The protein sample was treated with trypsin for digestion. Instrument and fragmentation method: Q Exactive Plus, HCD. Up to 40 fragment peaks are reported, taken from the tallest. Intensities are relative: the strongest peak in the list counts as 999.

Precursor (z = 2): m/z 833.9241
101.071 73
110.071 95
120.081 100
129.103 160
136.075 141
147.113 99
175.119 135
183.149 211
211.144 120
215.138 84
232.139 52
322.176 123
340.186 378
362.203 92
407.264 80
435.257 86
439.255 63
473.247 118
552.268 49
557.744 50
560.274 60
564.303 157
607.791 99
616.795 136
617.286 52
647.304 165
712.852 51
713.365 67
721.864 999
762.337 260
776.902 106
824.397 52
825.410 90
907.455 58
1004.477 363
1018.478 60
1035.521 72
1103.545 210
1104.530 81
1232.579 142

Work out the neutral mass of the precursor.
1665.834 Da, where the mass equals 2 times (m/z − 1.00728).

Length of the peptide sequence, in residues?
Number of residues: 15.

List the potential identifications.
1. (pyro)-QIPIEVK(gg)DSSGPSGR (0.99)

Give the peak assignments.
y1 = 175.119 | y2 = 232.139 | y5 = 473.247 | y6 = 560.274 | y7 = 647.304 | y8 = 762.337 | y9 = 1004.477 | y10 = 1103.545 | y10++ = 552.268 | y11 = 1232.579 | y11++ = 616.795 | y13++ = 721.864 | b3 = 322.176 | b4 = 435.257 | b5 = 564.303 | y11-H2O++ = 607.791 | y13-H2O++ = 712.852 | y13-NH3++ = 713.365 | a4 = 407.264 | precursor-NH3++ = 825.410 | int. IP-CO = 183.149 | int. IP = 211.144 | int. PIE = 340.186 | int. PIEV = 439.255 | Q immonium = 101.071

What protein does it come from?
Plant UBX domain-containing protein 8 (PUX8, F4JPR7), residues 120 to 134; number of other genes with the same peptide: 5.